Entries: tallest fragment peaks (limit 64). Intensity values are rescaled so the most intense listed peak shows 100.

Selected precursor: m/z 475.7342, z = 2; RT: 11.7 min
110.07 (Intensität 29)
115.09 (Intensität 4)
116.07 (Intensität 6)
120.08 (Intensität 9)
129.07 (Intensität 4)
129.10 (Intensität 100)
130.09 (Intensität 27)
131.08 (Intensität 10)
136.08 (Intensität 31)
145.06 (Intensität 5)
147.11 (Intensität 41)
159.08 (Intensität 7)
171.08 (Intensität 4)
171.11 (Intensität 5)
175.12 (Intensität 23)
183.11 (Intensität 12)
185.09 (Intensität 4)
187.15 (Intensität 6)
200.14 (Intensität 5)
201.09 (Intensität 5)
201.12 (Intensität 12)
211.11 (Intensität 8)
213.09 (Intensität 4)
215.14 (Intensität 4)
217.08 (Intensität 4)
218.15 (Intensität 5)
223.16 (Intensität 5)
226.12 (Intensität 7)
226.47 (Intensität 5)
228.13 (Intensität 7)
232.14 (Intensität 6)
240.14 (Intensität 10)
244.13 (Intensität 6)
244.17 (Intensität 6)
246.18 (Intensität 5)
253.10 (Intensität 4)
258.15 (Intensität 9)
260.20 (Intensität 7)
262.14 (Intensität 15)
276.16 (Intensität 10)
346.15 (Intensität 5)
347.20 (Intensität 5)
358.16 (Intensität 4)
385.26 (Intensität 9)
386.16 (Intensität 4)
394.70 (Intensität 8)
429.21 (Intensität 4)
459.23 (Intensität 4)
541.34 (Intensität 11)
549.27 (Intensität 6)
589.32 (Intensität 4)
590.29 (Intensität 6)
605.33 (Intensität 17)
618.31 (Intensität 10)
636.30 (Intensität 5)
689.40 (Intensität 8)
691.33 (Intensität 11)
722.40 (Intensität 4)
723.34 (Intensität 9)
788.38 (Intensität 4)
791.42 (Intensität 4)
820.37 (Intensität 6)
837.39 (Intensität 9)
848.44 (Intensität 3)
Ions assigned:
129.10,y1-H2O
130.09,y1-NH3
147.11,y1
200.14,a2
211.11,b2-NH3
228.13,b2
258.15,y2-H2O
276.16,y2
347.20,y3
549.27,y5
636.30,y6
723.34,y7
837.39,y8
Top hit: LNSSAMAEK
Probability: 0.70
Next best: INSSAMAEK 0.30

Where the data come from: The peptides result from digestion with trypsin. Peptides were fragmented with HCD.